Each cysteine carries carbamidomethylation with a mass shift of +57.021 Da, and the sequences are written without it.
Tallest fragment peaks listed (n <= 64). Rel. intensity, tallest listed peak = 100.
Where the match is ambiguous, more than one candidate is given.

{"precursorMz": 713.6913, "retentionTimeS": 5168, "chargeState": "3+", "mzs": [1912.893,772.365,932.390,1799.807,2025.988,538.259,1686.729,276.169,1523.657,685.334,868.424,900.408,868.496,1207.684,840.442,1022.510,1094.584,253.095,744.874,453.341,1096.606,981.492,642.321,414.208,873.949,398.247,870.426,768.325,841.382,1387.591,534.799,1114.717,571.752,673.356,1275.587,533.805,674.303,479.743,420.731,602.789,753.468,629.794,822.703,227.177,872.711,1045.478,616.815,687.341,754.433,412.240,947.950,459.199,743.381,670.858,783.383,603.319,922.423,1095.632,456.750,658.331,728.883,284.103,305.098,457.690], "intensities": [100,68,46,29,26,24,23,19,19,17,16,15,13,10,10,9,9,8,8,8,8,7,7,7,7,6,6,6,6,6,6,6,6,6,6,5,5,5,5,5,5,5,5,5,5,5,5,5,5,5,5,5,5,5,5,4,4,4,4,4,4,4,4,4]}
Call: LLLLYHDPELCSFFDTR
ID confidence: near certain
Modifications: only the fixed ones | Formula: C99H147N23O28S | Calculated mass: 2138.0507 Da | Order not shown by the fragments: P8-E9, F14-D15, T16-R17
Assigned peaks: 227.18 [b(2)], 253.10 [internal HD], 276.17 [y(2)], 453.34 [b(4)], 457.69 [y(7)-H2O²⁺], 538.26 [y(4)], 685.33 [y(5)], 753.47 [b(6)], 772.37 [y(6)], 868.50 [b(7)], 900.41 [y(14)²⁺], 932.39 [y(7)], 947.95 [y(15)-H2O²⁺], 1045.48 [y(8)], 1094.58 [b(9)], 1207.68 [b(10)], 1523.66 [y(12)], 1686.73 [y(13)], 1799.81 [y(14)], 1912.89 [y(15)], 2025.99 [y(16)]

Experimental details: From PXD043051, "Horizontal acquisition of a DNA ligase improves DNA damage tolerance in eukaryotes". Material from Adineta vaga was analysed. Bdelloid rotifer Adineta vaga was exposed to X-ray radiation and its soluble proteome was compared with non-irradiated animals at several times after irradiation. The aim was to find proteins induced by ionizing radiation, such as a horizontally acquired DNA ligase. Sample details: material: whole animal soluble protein extract. Digestion enzyme: trypsin. Which instrument? timsTOF Pro.